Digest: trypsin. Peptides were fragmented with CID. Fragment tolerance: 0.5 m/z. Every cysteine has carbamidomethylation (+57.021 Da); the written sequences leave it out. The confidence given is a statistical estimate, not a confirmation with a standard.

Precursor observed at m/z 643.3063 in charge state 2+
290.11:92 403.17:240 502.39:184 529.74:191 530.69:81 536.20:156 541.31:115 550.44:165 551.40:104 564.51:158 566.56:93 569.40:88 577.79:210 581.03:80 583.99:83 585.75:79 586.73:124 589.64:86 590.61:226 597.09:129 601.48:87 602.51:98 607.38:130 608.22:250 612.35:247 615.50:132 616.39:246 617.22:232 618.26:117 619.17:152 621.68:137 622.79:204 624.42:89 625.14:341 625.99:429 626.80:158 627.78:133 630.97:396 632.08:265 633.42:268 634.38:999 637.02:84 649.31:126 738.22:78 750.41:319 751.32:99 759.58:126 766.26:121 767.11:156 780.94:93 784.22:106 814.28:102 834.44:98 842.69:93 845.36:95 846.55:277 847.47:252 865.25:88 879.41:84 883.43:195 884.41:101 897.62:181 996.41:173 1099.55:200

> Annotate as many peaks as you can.
290.11 [y(2)] | 403.17 [y(3)] | 502.39 [y(4)] | 536.20 [b(5)] | 550.44 [y(9)++] | 619.17 [b(6)-H2O] | 634.38 [precursor-H2O++] | 649.31 [y(5)] | 750.41 [y(6)] | 751.32 [y(6) 13C] | 766.26 [b(7)-H2O] | 784.22 [b(7)] | 883.43 [b(8)] | 884.41 [b(8) 13C] | 897.62 [y(7)] | 996.41 [b(9)] | 1099.55 [y(9)]

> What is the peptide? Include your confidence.
GESDFTFVLDR (confident)

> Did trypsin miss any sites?
Zero.

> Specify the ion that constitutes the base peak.
The ion precursor-H2O++ gives the peak at m/z 634.38; it corresponds to the whole peptide after loss of water.

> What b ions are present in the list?
b5, b7, b8 and b9.

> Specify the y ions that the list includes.
y2, y3, y4, y5, y6, y7 and y9.